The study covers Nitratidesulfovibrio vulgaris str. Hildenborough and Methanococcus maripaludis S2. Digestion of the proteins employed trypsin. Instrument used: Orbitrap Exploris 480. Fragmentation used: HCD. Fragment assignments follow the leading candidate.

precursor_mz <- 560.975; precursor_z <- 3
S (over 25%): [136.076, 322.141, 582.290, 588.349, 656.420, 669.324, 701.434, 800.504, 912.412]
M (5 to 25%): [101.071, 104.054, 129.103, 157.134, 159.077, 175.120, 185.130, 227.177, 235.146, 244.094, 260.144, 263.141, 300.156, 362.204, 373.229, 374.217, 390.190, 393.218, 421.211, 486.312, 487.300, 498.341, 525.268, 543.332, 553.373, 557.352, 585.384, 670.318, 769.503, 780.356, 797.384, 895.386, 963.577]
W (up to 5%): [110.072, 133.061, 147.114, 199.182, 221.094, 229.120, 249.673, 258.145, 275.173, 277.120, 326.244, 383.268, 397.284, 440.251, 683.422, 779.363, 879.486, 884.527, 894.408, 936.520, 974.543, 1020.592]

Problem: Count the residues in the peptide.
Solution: It has 15 residues.

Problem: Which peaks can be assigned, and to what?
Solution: 147.114 y1 +K, 275.173 y2 +Q, 362.204 y3 +S, 525.268 y4 +Y, 263.141 y4^2, 582.290 y5 +G, 669.324 y6 +S, 797.384 y7 +Q, 912.412 y8 +D, 260.144 b2 +MK, 373.229 b3 +I, 486.312 b4 +L, 585.384 b5 +V, 656.420 b6 +A, 769.503 b7 +I, 884.527 b8 +D, 129.103 y1-H2O, 258.145 y2-NH3, 779.363 y7-H2O, 780.356 y7-NH3, 390.190 y7-H2O^2, 894.408 y8-H2O, 895.386 y8-NH3, 235.146 b4-NH3^2, 157.134 int AI-CO, 185.130 int AI, 199.182 int IL-CO, 221.094 int GY, 227.177 int IL, 229.120 int ID, 244.094 int DQ, 300.156 int AID, 326.244 int ILV, 397.284 int ILVA, 101.071 imm. Q, 104.054 imm. M, 136.076 imm. Y

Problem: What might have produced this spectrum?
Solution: {"MKILVAIDQSGYSQK": "near certain"}
Likely also present: TGYVLTLQAR, 2+, precursor 561.32. Ions: 159.077 b2, 175.120 y1, 322.141 b3, 374.217 y3, 421.211 b4, 487.300 y4, 588.349 y5, 701.434 y6, 800.504 y7, 1020.592 y9